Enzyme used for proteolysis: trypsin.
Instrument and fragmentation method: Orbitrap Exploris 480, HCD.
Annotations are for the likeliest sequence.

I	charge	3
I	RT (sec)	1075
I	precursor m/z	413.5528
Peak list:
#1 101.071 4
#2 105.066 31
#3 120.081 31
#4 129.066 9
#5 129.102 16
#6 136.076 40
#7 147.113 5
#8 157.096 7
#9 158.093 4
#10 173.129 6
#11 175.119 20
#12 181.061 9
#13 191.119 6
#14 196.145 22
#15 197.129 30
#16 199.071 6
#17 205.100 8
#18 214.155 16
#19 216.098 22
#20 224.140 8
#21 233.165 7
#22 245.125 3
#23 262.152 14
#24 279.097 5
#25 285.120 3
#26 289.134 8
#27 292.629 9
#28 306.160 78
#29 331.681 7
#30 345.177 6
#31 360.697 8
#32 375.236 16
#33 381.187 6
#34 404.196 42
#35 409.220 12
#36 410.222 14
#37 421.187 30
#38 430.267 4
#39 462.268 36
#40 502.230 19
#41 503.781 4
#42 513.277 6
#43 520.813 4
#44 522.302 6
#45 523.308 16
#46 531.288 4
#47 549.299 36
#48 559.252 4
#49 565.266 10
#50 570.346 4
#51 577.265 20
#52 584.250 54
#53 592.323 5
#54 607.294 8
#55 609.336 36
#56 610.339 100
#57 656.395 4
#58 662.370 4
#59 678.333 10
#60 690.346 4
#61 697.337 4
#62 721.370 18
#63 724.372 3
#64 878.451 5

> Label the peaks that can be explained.
y1: 175.12
y2: 262.15
y3: 375.24
y4: 462.27
y5: 549.30
y6: 662.37
y8: 878.45
y9^2+: 503.78
b5: 577.27
b5^2+: 289.13
b6: 690.35
y1-17: 158.09
y2-17: 245.13
y5-18: 531.29
b5-18: 559.25
a2: 205.10

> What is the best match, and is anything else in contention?
TMKTDISSLSR
Probability: 99%

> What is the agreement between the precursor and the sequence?
The mass error is +2.4 ppm, as the calculated m/z is 413.5518.

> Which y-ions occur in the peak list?
y1, y2, y3, y4, y5, y6, y8 and y9.